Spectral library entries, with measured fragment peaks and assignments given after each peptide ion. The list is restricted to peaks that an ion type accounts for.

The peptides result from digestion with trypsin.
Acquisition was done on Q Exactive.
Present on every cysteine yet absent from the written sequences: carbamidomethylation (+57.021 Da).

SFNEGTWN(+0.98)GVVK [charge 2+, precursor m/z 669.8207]
(1087.5125 : 3) = y(10)-NH3
(861.4478 : 19) = y(8)
(843.4323 : 5) = y(8)-H2O
(804.4249 : 3) = y(7)
(703.3757 : 11) = y(6)
(517.3003 : 28) = y(5)
(402.2722 : 18) = y(4)
(371.1925 : 5) = int(N(+0.98)GVV)
(359.1347 : 1) = int(WN(+0.98)G)
(349.1513 : 2) = b(3)
(345.2509 : 2) = y(3)
(301.1154 : 2) = int(NEG)
(272.1246 : 7) = int(N(+0.98)GV)
(262.1183 : 3) = int(FN)
(246.1815 : 15) = y(2)
(244.0927 : 10) = int(NE)
(235.1080 : 13) = b(2)
(226.0829 : 11) = int(NE-H2O)
(216.0985 : 9) = int(NE-CO)
(207.1129 : 100) = a(2)
(159.0916 : 16) = W immonium
(147.1127 : 22) = y(1)
(130.0865 : 15) = y(1)-NH3
(129.1027 : 18) = y(1)-H2O
(120.0814 : 35) = F immonium
(102.0553 : 9) = E immonium
Estimated probability: 99%

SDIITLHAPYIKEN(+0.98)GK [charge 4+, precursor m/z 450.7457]
(1157.6001 : 26) = y(10)
(1020.5348 : 33) = y(9)
(949.5024 : 81) = y(8)
(931.4820 : 7) = y(8)-H2O
(852.4443 : 8) = y(7)
(746.3746 : 15) = int(PYIKEN(+0.98))
(689.3807 : 14) = y(6)
(576.3002 : 31) = y(5)
(465.2816 : 5) = int(ITLH)
(448.2046 : 21) = y(4)
(430.1931 : 10) = y(4)-H2O
(423.2385 : 15) = int(TLHA)
(374.2077 : 9) = int(PYI)
(373.1722 : 5) = int(KEN(+0.98))
(352.1987 : 43) = int(TLH)
(334.1872 : 6) = int(TLH-H2O)
(332.1609 : 7) = int(APY)
(322.1890 : 14) = int(LHA)
(319.1631 : 13) = y(3)
(204.1347 : 41) = y(2)
(203.0664 : 21) = b(2)
(186.1237 : 7) = y(2)-H2O
(175.0716 : 36) = a(2)
(147.1128 : 11) = y(1)
(136.0758 : 19) = Y immonium
(130.0862 : 9) = y(1)-NH3
(129.1027 : 70) = y(1)-H2O
(110.0719 : 100) = H immonium
Estimated probability: 99%

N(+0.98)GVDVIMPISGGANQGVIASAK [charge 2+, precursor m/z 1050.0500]
(1369.7532 : 100) = y(15)
(1159.5992 : 23) = y(13)
(773.4515 : 7) = y(8)
(645.3967 : 12) = y(7)
(599.3060 : 14) = b(6)
(571.3097 : 6) = y(13)-H2O++
(489.3035 : 21) = y(5)
(486.2208 : 70) = b(5)
(468.2099 : 7) = b(5)-H2O
(458.2231 : 28) = a(5)
(387.1507 : 86) = b(4)
(376.2185 : 11) = y(4)
(369.1412 : 68) = b(4)-H2O
(328.1874 : 13) = int(DVI)
(305.1813 : 10) = y(3)
(272.1241 : 28) = b(3)
(258.1450 : 9) = int(ISG)
(254.1119 : 6) = b(3)-H2O
(244.1303 : 15) = a(3)
(243.1092 : 7) = int(NQ)
(215.1027 : 29) = int(VD)
(211.1448 : 11) = int(PI)
(201.1223 : 6) = y(2)-NH3
(183.1493 : 10) = int(PI-CO)
(173.0567 : 8) = b(2)
(147.1127 : 8) = y(1)
(130.0860 : 5) = y(1)-NH3
(129.1024 : 23) = y(1)-H2O
Estimated probability: 98%